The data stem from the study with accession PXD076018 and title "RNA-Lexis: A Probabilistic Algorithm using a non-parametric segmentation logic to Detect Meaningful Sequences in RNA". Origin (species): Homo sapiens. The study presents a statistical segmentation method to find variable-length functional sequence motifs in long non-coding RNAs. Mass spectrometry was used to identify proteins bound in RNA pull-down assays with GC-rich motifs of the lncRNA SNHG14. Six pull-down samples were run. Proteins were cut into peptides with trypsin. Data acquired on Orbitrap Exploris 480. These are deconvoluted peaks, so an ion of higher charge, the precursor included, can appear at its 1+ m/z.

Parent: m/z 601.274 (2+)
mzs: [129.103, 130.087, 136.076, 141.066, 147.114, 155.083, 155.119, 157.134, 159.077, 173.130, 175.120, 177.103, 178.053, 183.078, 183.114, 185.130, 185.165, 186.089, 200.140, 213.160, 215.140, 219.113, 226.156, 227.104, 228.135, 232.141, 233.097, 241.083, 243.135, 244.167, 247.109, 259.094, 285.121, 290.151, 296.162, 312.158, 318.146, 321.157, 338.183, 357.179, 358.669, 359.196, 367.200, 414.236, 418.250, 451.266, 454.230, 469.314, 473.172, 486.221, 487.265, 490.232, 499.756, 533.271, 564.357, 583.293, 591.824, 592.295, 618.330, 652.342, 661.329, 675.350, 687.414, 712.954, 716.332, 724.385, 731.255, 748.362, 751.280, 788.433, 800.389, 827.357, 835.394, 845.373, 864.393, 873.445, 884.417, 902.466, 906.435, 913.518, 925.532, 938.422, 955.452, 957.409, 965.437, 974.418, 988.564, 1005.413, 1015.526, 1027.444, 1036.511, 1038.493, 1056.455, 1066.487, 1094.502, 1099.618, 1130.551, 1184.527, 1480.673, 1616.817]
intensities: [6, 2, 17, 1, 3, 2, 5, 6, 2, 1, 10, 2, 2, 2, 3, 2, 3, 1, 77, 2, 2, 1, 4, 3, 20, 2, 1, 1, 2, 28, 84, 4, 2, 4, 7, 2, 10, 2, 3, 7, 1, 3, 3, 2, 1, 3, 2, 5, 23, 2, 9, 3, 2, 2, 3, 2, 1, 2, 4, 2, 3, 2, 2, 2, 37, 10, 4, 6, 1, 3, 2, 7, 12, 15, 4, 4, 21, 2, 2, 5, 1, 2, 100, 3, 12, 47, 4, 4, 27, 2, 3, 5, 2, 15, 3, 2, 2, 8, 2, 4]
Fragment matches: y(1)-H2O at 129.10, y(1)-NH3 at 130.09, y(1) at 147.11, a(2) at 200.14, y(2)-H2O at 226.16, b(2) at 228.14, y(2) at 244.17, b(3) at 357.18, y(6)^2 at 358.67, y(3) at 359.20, int PEMD at 473.17, b(4) at 486.22, y(4) at 490.23, y(6) at 716.33, y(7)-H2O at 827.36, y(7) at 845.37, y(8) at 974.42
Putative IDs:
1. [Carbamidomethyl]-GLEEPEMDPK | 70%
Measured neutral mass: 1200.533 Da